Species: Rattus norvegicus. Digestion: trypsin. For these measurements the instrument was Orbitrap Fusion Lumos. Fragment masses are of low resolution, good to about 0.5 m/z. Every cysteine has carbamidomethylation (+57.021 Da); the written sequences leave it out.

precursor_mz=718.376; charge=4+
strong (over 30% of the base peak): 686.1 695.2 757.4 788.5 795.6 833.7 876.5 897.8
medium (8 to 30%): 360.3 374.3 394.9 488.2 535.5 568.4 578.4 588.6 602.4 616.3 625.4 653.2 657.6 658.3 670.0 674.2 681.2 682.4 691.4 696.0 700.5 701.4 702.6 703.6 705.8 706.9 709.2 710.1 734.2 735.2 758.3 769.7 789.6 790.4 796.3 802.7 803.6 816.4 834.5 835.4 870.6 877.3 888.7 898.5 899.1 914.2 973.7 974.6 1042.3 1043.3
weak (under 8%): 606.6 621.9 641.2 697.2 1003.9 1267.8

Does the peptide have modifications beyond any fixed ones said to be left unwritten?
Nope.

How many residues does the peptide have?
28 amino acid residues.

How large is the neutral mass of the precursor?
In daltons, 2869.475, from (m/z − 1.00728) × 4.

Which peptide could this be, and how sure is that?
MLEIDPQKVNVHGGAVSLGHPIGMSGAR (99%)

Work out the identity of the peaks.
y6 578.4; y7 691.4; y8 788.5; y8 2+ 394.9; y13 2+ 641.2; y15 2+ 705.8; y16 2+ 734.2; y17 2+ 802.7; y17 3+ 535.5; y19 3+ 606.6; y23 3+ 757.4; y26 3+ 876.5; b3 374.3; b5 602.4; b11 1267.8; b17 2+ 888.7; b19 2+ 973.7; b20 2+ 1042.3; b20 3+ 695.2; b15 2+ or y24 3+ 795.6; y8 isotope 789.6

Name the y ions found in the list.
y6, y7, y8, y13, y15, y16, y17, y19, y23 and y26.